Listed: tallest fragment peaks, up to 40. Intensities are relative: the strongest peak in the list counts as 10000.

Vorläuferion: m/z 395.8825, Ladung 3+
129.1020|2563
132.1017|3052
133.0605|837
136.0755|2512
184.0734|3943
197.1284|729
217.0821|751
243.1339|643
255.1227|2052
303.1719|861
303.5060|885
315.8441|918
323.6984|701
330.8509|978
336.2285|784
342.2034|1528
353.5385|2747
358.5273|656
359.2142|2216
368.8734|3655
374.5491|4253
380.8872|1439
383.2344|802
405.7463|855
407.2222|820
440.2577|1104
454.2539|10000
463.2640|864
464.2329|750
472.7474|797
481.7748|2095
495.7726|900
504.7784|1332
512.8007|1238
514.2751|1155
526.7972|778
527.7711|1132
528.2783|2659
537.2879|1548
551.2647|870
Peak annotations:
132.1017 → y1 +L
323.6984 → b5 2+
454.2539 → b7 2+ +FN
527.7711 → b8 2+ +M(ox)
374.5491 → precursor-CH4SO 3+
Candidate peptides:
1. RPRHVFNM(ox)L	90%
Mods: oxidation on M8; Intensity explained: 28%; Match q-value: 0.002; Protein's organism: Homo sapiens; Neutral mass: 1184.626 Da

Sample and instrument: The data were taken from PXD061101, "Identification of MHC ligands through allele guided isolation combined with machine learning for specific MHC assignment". The sample is from Homo sapiens. Recorded for this sample: strain: LP-1; material: cell line MHC class I immunopeptides; extract: 50% acetonitrile C18 elution. No protease was used to prepare these peptides. MS instrument: Q Exactive | fragmentation: HCD.